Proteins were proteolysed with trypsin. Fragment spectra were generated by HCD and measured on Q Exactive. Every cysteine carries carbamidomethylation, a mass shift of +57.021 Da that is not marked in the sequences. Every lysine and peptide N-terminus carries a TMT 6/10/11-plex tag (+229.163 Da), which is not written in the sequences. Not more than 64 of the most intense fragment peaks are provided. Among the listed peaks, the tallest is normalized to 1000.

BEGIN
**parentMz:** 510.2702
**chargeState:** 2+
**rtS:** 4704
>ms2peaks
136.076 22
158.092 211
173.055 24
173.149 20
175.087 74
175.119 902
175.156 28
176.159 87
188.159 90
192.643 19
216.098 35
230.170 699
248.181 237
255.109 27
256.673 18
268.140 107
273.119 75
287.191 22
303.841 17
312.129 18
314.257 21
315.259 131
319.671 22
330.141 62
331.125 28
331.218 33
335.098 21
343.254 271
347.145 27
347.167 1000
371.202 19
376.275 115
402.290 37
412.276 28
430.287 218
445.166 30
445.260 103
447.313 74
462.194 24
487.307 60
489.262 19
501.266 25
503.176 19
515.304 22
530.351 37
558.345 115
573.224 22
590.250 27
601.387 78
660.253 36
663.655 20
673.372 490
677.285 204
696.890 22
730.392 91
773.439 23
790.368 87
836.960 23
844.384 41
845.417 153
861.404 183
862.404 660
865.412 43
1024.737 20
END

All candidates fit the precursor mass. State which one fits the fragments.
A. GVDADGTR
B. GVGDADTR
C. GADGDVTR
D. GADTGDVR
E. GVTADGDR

E - GVTADGDR. Matched b and y ions per candidate: 3 for A, 3 for B, 3 for C, 3 for D and 9 for E.

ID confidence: near certain
Matched peaks:
175.119	y1 +R
347.167	y3 +GD
462.194	y4 +D
287.191	b1 +G
487.307	b3 +VT
558.345	b4 +A
673.372	b5 +D
730.392	b6 +G
845.417	b7 +D
158.092	y1-NH3
273.119	y2-NH3
330.141	y3-NH3
445.166	y4-NH3
530.351	a4
501.266	precursor-H2O++
173.055	int. DG
230.170	tag ion